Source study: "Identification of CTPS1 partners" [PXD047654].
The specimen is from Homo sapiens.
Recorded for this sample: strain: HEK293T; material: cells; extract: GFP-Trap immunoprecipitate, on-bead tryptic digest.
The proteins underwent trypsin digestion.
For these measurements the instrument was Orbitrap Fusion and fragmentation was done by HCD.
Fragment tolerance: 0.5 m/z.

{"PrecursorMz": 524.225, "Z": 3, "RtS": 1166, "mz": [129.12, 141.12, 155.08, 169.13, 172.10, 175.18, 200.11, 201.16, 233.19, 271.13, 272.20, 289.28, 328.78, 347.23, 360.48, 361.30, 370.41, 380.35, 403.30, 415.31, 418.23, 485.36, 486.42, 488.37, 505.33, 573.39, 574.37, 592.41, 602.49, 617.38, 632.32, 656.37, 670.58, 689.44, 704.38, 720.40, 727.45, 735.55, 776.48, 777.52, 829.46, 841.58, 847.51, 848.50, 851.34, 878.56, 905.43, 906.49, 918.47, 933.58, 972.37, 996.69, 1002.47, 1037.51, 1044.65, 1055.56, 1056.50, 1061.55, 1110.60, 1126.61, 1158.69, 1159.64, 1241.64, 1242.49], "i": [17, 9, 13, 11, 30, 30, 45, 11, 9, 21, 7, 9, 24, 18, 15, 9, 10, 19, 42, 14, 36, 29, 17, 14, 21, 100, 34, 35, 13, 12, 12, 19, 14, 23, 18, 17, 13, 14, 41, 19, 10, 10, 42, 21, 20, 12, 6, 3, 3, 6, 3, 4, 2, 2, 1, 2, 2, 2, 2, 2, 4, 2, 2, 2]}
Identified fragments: y1 at 175.18, y2-H2O at 271.13, y2 at 289.28, y3 at 403.30, y5 at 573.39, y5 isotope at 574.37, y6 at 720.40, b9 at 851.34, y9 at 905.43, y9 isotope at 906.49, b11 at 1055.56
Possible peptides: {"MGQM[+15.9949]AMGGAM[+15.9949]GINNR": "55%", "MGQMAM[+15.9949]GGAM[+15.9949]GINNR": "30%", "M[+15.9949]GQMAMGGAM[+15.9949]GINNR": "15%"}